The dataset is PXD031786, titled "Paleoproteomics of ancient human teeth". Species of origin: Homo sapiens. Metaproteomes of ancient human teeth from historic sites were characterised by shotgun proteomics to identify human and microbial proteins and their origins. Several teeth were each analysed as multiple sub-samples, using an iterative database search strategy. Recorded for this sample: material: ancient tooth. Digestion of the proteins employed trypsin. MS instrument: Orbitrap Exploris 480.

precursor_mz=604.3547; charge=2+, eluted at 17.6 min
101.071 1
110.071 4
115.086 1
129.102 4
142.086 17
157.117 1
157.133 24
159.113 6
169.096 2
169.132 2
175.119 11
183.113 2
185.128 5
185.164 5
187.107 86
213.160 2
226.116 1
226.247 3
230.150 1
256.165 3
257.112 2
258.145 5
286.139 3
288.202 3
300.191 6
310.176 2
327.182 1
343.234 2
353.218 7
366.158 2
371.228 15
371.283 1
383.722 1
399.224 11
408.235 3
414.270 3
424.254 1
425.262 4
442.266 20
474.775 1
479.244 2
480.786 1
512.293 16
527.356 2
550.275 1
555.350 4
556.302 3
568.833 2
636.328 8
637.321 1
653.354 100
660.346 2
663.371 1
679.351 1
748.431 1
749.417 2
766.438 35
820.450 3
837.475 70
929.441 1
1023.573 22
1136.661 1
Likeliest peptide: ALK[+58.0055]ALPMHIR [0.75]
Fragment matches: y5 = 653.35, y7 = 837.48, y6 = 766.44, a2 = 157.13, y8 = 1023.57, b4 = 442.27, y8 2+ = 512.29, b3 = 371.23, y1 = 175.12, y5-NH3 = 636.33, b3-H2O = 353.22, int LK[+58.0055] = 300.19, b2 = 185.13, int K[+58.0055]A = 258.15, b5 = 555.35, y3 = 425.26, H immonium = 110.07, y2 = 288.20, y3-NH3 = 408.24, y4 = 556.30, a4 = 414.27, y7-NH3 = 820.45, a5 = 527.36, y9 2+ = 568.83, int PMH = 366.16, y6-NH3 = 749.42, a3 = 343.23, int LPMH = 479.24, int K[+58.0055]A-CO = 230.15, b4-H2O = 424.25, y5 2+ = 327.18, y6 2+ = 383.72, y9 = 1136.66